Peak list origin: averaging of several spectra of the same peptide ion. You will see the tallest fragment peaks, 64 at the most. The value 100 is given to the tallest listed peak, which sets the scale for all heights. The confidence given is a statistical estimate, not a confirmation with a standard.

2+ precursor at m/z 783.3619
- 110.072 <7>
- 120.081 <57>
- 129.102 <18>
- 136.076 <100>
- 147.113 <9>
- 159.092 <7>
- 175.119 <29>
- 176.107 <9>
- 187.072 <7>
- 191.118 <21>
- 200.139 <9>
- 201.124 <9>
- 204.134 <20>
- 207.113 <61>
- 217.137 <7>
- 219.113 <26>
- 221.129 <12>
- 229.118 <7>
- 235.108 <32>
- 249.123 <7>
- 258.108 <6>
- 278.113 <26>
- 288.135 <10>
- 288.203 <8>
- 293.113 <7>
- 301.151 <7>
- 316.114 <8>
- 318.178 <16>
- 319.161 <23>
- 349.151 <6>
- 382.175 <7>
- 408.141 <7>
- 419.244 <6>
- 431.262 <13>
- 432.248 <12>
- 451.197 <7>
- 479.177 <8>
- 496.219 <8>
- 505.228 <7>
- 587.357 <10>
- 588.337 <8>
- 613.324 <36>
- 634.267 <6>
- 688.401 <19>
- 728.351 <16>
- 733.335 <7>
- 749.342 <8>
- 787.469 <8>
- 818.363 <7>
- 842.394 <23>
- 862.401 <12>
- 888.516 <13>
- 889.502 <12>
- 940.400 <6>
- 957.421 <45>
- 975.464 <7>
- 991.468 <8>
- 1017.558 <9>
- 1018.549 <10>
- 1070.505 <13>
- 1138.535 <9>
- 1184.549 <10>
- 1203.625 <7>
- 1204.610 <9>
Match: FAYNIN(deam)NN(deam)GHMLR [95%]
Theoretical neutral mass: 1564.7093 Da; Matched intensity: 58%; Cleavages seen: 10 of 12; Protein match: Maltoporin (lamB, P02943); Order not fixed by the main ion series: F1-A2, G9-H10
Peaks accounted for:
- y(1), 175.119
- y(2), 288.203
- y(3), 419.244
- y(5), 613.324
- y(6), 728.351
- y(7), 842.394
- y(8), 957.421
- y(9), 1070.505
- y(10), 1184.549
- b(2), 219.113
- b(3), 382.175
- b(4), 496.219
- y(8)-NH3, 940.400
- a(2), 191.118
- int. IN(deam)-CO, 201.124
- int. AY-CO, 207.113
- int. IN(deam), 229.118
- int. AY, 235.108
- int. YN, 278.113
- int. AYN, 349.151
- imm. H, 110.072
- imm. F, 120.081
- imm. Y, 136.076

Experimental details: Source organism: Escherichia coli. These are HCD spectra.